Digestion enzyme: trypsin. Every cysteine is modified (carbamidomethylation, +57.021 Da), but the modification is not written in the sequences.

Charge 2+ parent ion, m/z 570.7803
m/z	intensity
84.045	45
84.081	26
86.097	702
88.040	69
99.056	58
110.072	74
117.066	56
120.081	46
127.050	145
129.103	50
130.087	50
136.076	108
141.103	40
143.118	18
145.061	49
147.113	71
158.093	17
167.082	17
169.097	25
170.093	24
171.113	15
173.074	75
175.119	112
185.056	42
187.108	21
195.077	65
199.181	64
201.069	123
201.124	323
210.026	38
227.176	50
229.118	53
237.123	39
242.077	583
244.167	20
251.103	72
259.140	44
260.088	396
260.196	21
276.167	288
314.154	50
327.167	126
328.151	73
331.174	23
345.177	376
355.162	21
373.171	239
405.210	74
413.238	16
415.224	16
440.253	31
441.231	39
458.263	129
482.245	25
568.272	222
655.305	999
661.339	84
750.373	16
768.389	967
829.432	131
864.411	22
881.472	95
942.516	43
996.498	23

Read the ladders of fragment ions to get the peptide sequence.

The precursor, m/z 570.7803 with charge state 2+, has neutral mass 1139.546 Da.

Reading the y ions from the C-terminus, with water plus a proton (19.018) as the start:
y1 175.119: +156.101 = R
y2 276.167: +101.048 = T
y3 405.210: +129.043 = E
y4 568.272: +163.062 = Y
y5 655.305: +87.033 = S
y6 768.389: +113.084 = L/I
y7 881.472: +113.083 = L/I
y8 996.498: +115.026 = D
Last y ion to MH+: 144.06 = maybe G + S; order not shown

b ladder (N-terminus first), start = proton (1.007):
b2 145.061: +144.054 = maybe G + S; order not shown
b3 260.088: +115.027 = D
b4 373.171: +113.083 = L/I

So far the sequence reads [144.054]DLLSYETR, with masses in place of the unread parts. L = Leu or Ile.

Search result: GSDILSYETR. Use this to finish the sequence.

The gap of 144.054 is GS, calculated 144.053.
The whole peptide comes to 1139.546 Da, against 1139.546 measured.

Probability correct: 0.99
Matched peaks: 655.305: y5, 768.389: y6, 86.097: L/I immonium, 242.077: b3-H2O, 260.088: b3, 345.177: a4, 201.124: int. LS, 276.167: y2, 373.171: b4, 568.272: y4, 127.050: b2-H2O, 175.119: y1, 136.076: Y immonium, 881.472: y7, 405.210: y3, 251.103: int. SY, 88.040: D immonium, 199.181: int. IL-CO, 117.066: a2, 229.118: int. DI, 227.176: int. IL, 145.061: b2, 84.045: E-H2O immonium, 259.140: y2-NH3, 996.498: y8, 355.162: b4-H2O, 158.093: y1-NH3, 750.373: y6-H2O